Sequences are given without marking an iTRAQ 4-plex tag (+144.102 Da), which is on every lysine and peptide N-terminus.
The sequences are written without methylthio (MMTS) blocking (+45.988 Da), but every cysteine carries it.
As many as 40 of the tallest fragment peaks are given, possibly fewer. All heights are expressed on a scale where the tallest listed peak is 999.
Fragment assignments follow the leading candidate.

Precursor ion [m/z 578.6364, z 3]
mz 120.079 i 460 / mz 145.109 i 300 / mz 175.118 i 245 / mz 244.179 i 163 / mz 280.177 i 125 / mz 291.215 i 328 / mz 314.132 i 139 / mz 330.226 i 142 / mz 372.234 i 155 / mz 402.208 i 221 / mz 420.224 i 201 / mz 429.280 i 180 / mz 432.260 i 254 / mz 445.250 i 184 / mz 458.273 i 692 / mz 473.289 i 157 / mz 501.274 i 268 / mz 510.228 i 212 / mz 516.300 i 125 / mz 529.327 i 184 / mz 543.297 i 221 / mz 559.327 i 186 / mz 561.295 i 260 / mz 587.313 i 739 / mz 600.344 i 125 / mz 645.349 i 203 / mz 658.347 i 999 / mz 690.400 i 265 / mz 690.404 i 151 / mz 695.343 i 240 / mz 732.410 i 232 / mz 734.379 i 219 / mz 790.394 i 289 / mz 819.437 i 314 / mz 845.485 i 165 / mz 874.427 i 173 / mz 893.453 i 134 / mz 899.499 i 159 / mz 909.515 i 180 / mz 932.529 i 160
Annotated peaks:
| m/z | ion |
|---|---|
| 120.079 | Imm-F |
| 145.109 | intact tag |
| 175.118 | y1 |
| 244.179 | b1 |
| 314.132 | int(PES) |
| 432.260 | y4 |
| 458.273 | b3 |
| 543.297 | y5-H2O |
| 561.295 | y5 |
| 587.313 | b4 |
| 658.347 | y6 |
| 734.379 | b5 |
| 874.427 | b7-H2O |
| 899.499 | y9 |
Sequences that fit:
1. VVDEFTGALPESAVR | confident, 99%
Formula: C74[13C]3H124N19[15N]O25
Theoretical neutral mass: 1732.9117 Da
Intensity explained: 49%
Backbone bonds with an ion: 9 of 14
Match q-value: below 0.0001
Measured neutral mass: 1732.887 Da

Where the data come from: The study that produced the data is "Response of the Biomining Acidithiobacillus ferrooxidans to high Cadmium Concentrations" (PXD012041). Sample species: Acidithiobacillus ferrooxidans ATCC 53993. Experimental condition: strain: ATCC 53993; material: cells; itraq mix: control (114), adapted to 100 mM CdSO4 (115), 60 min shock in 75 mM CdSO4 (116). The protease here was trypsin. MS instrument: TripleTOF 5600.